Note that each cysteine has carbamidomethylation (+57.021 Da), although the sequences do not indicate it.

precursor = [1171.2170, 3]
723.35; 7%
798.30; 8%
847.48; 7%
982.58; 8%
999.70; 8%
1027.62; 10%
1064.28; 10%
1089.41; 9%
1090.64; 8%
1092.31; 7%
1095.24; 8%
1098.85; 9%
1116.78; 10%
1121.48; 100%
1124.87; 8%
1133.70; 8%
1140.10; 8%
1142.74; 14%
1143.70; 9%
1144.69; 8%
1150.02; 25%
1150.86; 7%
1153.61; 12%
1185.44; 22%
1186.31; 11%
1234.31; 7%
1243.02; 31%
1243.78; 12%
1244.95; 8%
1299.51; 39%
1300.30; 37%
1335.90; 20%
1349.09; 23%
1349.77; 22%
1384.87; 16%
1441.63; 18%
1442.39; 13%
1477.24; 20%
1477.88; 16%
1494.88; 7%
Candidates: not identified
Precursor neutral mass: 3510.629 Da

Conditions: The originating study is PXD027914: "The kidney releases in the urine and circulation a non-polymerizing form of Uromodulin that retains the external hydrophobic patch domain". Species sampled: Homo sapiens. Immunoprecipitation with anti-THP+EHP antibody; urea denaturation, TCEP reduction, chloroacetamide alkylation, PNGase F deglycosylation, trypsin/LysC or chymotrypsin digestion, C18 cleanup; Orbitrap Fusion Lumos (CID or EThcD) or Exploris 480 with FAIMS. Sample conditions: method: Orbitrap Fusion Lumos, trypsin digest, CID. Digestion of the proteins employed trypsin. MS2 fragmentation method: CID. Fragment tolerance: 0.5 m/z.